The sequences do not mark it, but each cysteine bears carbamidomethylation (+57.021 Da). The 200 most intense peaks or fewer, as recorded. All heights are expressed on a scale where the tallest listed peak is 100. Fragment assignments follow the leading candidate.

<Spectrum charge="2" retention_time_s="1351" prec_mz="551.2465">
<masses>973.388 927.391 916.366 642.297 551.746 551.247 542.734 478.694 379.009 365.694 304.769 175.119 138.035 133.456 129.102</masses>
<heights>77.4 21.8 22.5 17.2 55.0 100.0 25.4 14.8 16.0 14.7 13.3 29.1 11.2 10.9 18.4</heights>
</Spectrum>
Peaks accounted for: y1 +R at 175.119, y5 at 642.297, y7 +NC at 916.366, y8 +G at 973.388, precursor-NH3²⁺ at 542.734, precursor²⁺ at 551.247, precursor²⁺ isotope at 551.746
Peptide: KGNCSQHDR
Certainty: 99%
Other candidates: nothing close
Molecular formula: C41H68N18O16S
Calculated mass: 1100.4781 Da
Matched intensity: 73%
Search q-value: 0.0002
Species: Homo sapiens
Neutral mass: 1100.478 Da
Order taken from the database: N3-C4, S5-D8

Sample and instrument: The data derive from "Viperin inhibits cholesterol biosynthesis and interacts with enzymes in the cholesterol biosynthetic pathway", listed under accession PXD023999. Sample source (organism): Homo sapiens. The protein sample was treated with trypsin for digestion. Mass spectrometer Orbitrap Fusion, fragmentation HCD.